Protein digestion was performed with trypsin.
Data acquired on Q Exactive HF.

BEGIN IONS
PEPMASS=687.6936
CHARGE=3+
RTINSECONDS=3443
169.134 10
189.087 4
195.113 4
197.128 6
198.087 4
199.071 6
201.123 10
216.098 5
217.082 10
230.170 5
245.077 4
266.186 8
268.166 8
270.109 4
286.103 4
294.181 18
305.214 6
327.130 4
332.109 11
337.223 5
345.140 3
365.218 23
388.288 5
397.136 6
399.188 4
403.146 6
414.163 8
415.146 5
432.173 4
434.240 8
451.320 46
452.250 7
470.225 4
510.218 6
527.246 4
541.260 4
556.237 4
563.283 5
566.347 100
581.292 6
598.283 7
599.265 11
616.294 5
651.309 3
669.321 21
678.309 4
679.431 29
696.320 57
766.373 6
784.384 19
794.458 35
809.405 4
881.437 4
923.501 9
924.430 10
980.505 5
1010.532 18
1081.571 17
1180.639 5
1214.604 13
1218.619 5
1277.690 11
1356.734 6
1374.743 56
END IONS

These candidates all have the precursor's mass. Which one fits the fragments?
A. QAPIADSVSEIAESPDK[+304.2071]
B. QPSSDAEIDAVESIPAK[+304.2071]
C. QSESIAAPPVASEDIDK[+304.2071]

Selected: C, QSESIAAPPVASEDIDK[+304.2071]. b and y ions matched in the spectrum: 2 for A, 1 for B and 17 for C.

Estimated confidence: very high
Assigned peaks:
int PV-CO: 169.13
int SE-CO: 189.09
int PP: 195.11
int PV: 197.13
b2-H2O: 198.09
b2-NH3: 199.07
int SI: 201.12
b2: 216.10
int SE: 217.08
int ED: 245.08
int PVA: 268.17
int PPV: 294.18
tag ion: 305.21
b3-H2O: 327.13
int SED: 332.11
b3: 345.14
int APPV: 365.22
int ASED: 403.15
b4-H2O: 414.16
b4-NH3: 415.15
b4: 432.17
y1: 451.32
int PPVAS: 452.25
b5-H2O: 527.25
y2: 566.35
int PPVASE: 581.29
b6-H2O: 598.28
b6-NH3: 599.27
b6: 616.29
b7-H2O: 669.32
y3: 679.43
b8-H2O: 766.37
b8: 784.38
y4: 794.46
b9: 881.44
y5: 923.50
b10: 980.51
y6: 1010.53
y7: 1081.57
y8: 1180.64
y9: 1277.69
y10-H2O: 1356.73
y10: 1374.74